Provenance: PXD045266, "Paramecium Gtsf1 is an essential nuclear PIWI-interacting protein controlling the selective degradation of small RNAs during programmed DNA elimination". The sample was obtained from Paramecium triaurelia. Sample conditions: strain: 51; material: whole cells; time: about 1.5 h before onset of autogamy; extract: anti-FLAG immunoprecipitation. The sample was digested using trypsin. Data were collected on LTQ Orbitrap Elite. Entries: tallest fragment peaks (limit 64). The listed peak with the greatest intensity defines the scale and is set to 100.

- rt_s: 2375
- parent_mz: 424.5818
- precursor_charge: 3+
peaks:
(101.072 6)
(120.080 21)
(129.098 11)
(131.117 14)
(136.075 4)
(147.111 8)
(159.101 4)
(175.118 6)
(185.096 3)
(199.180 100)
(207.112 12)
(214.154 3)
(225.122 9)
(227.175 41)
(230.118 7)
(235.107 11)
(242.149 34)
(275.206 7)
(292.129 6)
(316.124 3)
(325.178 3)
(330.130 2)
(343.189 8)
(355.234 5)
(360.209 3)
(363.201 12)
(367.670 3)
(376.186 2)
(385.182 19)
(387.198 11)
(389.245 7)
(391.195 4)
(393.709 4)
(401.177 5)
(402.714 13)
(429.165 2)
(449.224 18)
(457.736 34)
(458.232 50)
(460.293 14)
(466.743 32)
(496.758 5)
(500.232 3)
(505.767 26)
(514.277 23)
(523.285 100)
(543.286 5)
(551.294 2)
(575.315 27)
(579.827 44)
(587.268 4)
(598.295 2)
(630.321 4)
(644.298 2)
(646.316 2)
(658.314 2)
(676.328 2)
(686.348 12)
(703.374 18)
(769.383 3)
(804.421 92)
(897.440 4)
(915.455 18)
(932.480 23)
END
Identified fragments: 147.111 -> y1, 275.206 -> y2, 575.315 -> y5, 703.374 -> y6, 804.421 -> y7, 402.714 -> y7++, 932.480 -> y8, 466.743 -> y8++, 523.285 -> y9++, 579.827 -> y10++, 227.175 -> b2, 686.348 -> y6-NH3, 393.709 -> y7-H2O++, 915.455 -> y8-NH3, 457.736 -> y8-H2O++, 458.232 -> y8-NH3++, 514.277 -> y9-H2O++, 199.180 -> a2, 214.154 -> int(LQ-CO), 242.149 -> int(LQ), 355.234 -> int(LLQ), 101.072 -> imm(Q)
Candidate peptides:
- LLLQTQDANKK: 99%
Formula: C55H98N16O18 | Theoretical neutral mass: 1270.7245 Da | Explained intensity: 70% | Backbone bonds with an ion: 8 of 10